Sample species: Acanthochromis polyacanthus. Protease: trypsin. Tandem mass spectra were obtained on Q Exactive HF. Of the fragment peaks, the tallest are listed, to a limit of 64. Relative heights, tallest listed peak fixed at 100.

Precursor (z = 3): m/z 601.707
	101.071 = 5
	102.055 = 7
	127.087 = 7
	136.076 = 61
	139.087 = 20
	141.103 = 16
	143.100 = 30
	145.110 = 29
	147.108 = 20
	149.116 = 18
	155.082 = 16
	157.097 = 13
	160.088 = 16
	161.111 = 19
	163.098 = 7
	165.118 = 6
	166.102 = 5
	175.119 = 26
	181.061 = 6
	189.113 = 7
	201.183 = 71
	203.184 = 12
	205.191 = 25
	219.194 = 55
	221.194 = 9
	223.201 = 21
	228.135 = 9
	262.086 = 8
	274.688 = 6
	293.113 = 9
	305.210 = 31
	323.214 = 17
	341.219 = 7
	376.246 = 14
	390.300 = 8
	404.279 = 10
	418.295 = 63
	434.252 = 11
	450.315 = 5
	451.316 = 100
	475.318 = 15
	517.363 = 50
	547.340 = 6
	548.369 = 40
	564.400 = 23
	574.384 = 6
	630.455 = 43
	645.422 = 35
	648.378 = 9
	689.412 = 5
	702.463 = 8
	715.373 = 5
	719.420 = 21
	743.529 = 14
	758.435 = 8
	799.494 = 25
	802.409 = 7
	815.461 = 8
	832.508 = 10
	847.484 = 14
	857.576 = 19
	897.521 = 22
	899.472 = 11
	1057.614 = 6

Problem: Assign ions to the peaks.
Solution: [(451.316, "y1 +K(itraq8)"), (548.369, "y2 +P"), (274.688, "y2 2+"), (645.422, "y3 +P"), (323.214, "y3 2+"), (799.494, "y5 +PG"), (418.295, "b1 +(itraq8)-L"), (517.363, "b2 +V"), (743.529, "b4 +LL"), (857.576, "b5 +N"), (390.300, "a1"), (341.219, "internal LLN"), (305.210, "intact tag")]

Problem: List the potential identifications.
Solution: (itraq8)-LVLLNM(ox)PGPPK(itraq8) [secure, 99%]

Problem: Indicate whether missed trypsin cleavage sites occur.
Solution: None were missed.

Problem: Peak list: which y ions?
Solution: y1, y2, y3 and y5.

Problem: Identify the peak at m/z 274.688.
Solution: The ion y2 2+ accounts for m/z 274.688: the last 2 residues (PK), charge 2+.

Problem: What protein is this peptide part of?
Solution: Solute carrier family 12 member 7b (A0A3Q1GA51), residues 1080 to 1090 (not unique: other genes encoding it, 6).